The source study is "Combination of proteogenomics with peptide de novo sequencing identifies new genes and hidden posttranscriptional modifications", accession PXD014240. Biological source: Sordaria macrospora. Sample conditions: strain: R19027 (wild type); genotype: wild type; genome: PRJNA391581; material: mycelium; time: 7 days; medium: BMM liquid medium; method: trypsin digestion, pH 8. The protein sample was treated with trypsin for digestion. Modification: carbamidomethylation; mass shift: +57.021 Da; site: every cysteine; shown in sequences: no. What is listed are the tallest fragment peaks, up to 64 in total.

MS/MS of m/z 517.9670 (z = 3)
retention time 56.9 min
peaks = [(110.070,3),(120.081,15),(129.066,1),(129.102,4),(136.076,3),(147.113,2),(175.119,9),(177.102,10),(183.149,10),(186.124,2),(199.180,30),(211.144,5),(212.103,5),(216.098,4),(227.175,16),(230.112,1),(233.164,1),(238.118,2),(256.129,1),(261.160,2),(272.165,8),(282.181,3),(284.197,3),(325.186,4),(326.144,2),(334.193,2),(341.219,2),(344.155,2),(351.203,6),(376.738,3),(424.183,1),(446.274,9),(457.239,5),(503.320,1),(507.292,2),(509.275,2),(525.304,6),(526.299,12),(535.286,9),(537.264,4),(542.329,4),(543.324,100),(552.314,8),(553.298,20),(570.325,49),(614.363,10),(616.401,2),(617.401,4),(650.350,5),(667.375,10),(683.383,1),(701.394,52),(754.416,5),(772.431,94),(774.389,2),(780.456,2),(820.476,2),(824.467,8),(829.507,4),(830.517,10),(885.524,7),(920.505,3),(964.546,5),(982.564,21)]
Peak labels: 129.066 internal GA; 175.119 y1; 183.149 internal PL-CO; 186.124 y3-H2O²⁺; 199.180 a2; 211.144 internal PL; 212.103 internal NP; 216.098 internal TN; 227.175 b2; 230.112 internal GAT; 238.118 internal SAP-H2O; 256.129 internal SAP; 272.165 y5²⁺; 282.181 internal PLA; 284.197 b3; 325.186 internal NPL; 344.155 internal GATN; 351.203 y7²⁺; 446.274 y4; 526.299 y5-NH3; 542.329 a6; 543.324 y5; 552.314 b6-H2O; 553.298 b6-NH3; 570.325 b6; 614.363 y6; 650.350 b7-NH3; 667.375 b7; 683.383 y7-H2O; 701.394 y7; 754.416 y8-H2O; 772.431 y8; 780.456 b8; 885.524 y9; 920.505 b10-H2O; 964.546 y10-H2O; 982.564 y10
Candidate: ILGATNPLASAPGTIR
Match probability: 0.99
Molecular formula: C68H118N20O21
Precursor error: +0.7 ppm
Intensity explained: 83%
Bond coverage: 10 of 15
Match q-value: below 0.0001
Specificity: one end was not made by the enzyme
Order taken from the database: A4-N6, G13-I15